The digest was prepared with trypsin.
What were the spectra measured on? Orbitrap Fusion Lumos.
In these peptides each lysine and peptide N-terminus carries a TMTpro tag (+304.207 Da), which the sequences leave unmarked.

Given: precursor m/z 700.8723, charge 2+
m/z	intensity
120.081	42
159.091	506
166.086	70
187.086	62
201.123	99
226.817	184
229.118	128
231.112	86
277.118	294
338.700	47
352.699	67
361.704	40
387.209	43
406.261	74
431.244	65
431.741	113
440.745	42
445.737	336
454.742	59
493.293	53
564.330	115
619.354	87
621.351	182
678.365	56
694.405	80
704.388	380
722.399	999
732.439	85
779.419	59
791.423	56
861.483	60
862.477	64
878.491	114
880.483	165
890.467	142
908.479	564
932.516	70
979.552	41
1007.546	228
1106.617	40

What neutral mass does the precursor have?
1399.730 Da = 2 × (m/z − 1.00728).

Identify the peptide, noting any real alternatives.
{"TSAGTWVVEF": 0.99}

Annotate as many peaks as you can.
166.086 is y1, 406.261 is b1, 493.293 is b2, 564.330 is b3, 621.351 is b4, 722.399 is b5, 908.479 is b6, 1007.546 is b7, 1106.617 is b8, 277.118 is y2-H2O, 704.388 is b5-H2O, 890.467 is b6-H2O, 694.405 is a5, 880.483 is a6, 979.552 is a7, 201.123 is int(VE-CO), 229.118 is int(VE), 120.081 is F immonium, 159.091 is W immonium